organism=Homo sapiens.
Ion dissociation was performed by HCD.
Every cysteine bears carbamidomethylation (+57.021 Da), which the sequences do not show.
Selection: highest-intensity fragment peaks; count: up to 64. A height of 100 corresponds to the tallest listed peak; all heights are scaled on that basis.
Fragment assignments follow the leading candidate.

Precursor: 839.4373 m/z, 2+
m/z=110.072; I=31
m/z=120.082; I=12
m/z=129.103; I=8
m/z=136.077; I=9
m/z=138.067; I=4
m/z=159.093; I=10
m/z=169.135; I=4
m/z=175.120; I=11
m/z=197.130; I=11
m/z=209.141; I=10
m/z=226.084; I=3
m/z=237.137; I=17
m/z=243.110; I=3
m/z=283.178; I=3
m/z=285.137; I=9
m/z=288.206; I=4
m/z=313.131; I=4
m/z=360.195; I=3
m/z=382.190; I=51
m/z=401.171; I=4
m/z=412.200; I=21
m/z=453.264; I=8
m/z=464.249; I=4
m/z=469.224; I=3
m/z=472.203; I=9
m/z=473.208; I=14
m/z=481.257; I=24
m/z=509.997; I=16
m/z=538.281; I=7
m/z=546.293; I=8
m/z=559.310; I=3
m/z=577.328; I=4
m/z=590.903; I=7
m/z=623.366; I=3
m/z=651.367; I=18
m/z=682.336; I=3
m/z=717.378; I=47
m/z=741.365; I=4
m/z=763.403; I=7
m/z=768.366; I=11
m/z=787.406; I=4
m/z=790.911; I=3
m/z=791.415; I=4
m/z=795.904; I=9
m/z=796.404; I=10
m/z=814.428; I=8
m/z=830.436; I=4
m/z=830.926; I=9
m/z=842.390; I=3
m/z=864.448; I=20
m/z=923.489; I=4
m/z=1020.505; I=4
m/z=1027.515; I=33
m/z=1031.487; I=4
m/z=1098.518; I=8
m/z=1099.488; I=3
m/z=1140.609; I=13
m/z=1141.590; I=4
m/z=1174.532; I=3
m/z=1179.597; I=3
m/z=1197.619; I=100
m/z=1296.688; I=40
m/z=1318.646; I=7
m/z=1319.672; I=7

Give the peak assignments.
[(175.120, "y1"), (464.249, "y4"), (577.328, "y5"), (763.403, "y7"), (864.448, "y8"), (1027.515, "y9"), (1140.609, "y10"), (1197.619, "y11"), (1296.688, "y12"), (717.378, "y13^2+"), (790.911, "y14^2+"), (382.190, "b3"), (481.257, "b4"), (538.281, "b5"), (651.367, "b6"), (814.428, "b7"), (360.195, "y3-NH3"), (1179.597, "y11-H2O"), (453.264, "a4"), (623.366, "a6"), (830.436, "precursor-H2O^2+"), (830.926, "precursor-NH3^2+"), (209.141, "internal HV-CO"), (237.137, "internal HV"), (285.137, "internal FH"), (110.072, "H immonium"), (120.082, "F immonium"), (136.077, "Y immonium"), (791.415, "y14^2+ iso1")]

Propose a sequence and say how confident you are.
PFHVGLYTGEISTTR (confidence 99%)